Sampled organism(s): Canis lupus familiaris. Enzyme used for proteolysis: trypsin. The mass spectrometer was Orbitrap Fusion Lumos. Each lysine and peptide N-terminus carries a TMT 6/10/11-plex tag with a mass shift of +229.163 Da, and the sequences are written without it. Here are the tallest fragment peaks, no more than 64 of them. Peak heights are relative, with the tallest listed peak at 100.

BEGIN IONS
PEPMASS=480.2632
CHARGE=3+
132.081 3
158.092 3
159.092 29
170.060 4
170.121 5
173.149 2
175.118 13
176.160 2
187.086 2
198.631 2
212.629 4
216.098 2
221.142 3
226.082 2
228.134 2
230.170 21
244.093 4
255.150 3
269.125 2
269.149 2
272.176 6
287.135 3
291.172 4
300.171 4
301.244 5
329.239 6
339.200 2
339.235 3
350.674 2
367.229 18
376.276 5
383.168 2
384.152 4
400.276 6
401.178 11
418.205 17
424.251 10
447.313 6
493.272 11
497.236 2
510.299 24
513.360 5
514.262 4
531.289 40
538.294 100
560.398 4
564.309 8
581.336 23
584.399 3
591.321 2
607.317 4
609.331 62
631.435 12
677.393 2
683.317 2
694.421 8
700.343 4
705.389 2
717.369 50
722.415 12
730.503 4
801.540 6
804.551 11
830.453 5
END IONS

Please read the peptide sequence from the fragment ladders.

At charge 3+, a precursor m/z of 480.2632 gives a neutral mass of 1437.768 Da.

y ions in order from the C-terminus, measured from water plus a proton (19.018):
y1 175.118: +156.100 = R
y3 418.205: +243.087 = perhaps D + Q, or E + N, or G + W (order unknown)
y4 531.289: +113.084 = L/I
y5 717.369: +186.080 = W
y6 830.453: +113.084 = L/I
MH+ exceeds the last y ion by 608.32, corresponding to a stretch of undetermined residues

b series, reading in from the N-terminus, initial value a proton (1.007):
b1 367.229: +366.222 = H with the terminal +229.16
b2 424.251: +57.022 = G
b3 538.294: +114.043 = N
b4 609.331: +71.037 = A
b5 722.415: +113.084 = L/I

These singly charged ions give only part of the sequence: HGNALWL(243.087 Da)R. L = Leu or Ile.

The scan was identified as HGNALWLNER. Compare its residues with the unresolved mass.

243.087 Da is NE, whose residues add up to 243.086.
Total: 1437.768 Da calculated, 1437.768 Da from the precursor.

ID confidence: secure
Ion assignments:
mz,ion
175.118,y1
418.205,y3
531.289,y4
717.369,y5
830.453,y6
367.229,b1
424.251,b2
212.629,b2++
538.294,b3
609.331,b4
722.415,b5
158.092,y1-NH3
287.135,y2-NH3
401.178,y3-NH3
514.262,y4-NH3
700.343,y5-NH3
350.674,y5-NH3++
591.321,b4-H2O
705.389,b5-NH3
339.235,a1
510.299,a3
581.336,a4
694.421,a5
216.098,int. NE-CO
226.082,int. NE-H2O
228.134,int. LN
244.093,int. NE
272.176,int. LW-CO
300.171,int. LW
159.092,imm(W)
230.170,tag ion